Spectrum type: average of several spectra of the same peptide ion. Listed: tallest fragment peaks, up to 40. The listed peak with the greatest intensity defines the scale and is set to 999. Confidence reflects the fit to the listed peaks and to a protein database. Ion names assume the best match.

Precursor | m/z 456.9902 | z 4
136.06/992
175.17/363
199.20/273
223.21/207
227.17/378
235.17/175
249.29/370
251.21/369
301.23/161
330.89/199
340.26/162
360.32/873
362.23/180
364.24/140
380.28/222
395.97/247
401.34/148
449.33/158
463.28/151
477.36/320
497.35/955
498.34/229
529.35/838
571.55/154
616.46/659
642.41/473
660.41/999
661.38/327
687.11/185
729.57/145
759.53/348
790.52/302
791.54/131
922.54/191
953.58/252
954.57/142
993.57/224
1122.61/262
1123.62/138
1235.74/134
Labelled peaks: y1+ +R = 175.17, y3+ +AN = 360.32, y4+ +H = 497.35, y4++ = 249.29, y5+ +Y = 660.41, y5++ = 330.89, y6+ +V = 759.53, y6++ = 380.28, y7+ +Y = 922.54, y8+ +A = 993.57, y9+ +E = 1122.61, y10+ +L = 1235.74, y11++ +H = 687.11, y14+++ +PEL = 571.55, b3+ +LPE = 340.26, b4++ +L = 227.17, y5-H2O+ = 642.41, imm(Y) = 136.06, y4+ isotope = 498.34, y5+ isotope = 661.38, y9+ isotope = 1123.62
Proposed peptides:
- LPELHLEAYVYHANR, probability 99%
PTMs: none
Explained intensity: 62%
Bonds covered: 12 of 14

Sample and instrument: The sample under study is from Zea mays. Fragmentation method: HCD. Expect fragment mass errors of up to 0.5 m/z.